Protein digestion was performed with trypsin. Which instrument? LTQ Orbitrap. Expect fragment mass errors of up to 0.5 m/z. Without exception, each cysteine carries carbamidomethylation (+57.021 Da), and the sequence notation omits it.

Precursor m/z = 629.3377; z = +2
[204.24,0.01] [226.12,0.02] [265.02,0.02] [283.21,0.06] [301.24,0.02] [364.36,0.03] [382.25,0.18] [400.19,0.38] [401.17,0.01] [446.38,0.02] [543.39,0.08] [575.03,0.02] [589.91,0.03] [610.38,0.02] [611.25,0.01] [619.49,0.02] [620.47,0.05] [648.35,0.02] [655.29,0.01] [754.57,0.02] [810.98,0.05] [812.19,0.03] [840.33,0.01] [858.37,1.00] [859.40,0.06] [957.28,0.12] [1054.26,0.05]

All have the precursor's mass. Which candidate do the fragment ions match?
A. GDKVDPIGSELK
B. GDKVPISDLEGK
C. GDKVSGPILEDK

B
Matched b and y ions stand at 5 for A, 11 for B and 6 for C.

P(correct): 0.99
Interpreted peaks:
b3-H2O 283.21
b3 301.24
b4-H2O 382.25
b4 400.19
b4 13C 401.17
y4 446.38
b6 610.38
p-H2O++ 620.47
y6 648.35
y8 858.37
y8 13C 859.40
y9 957.28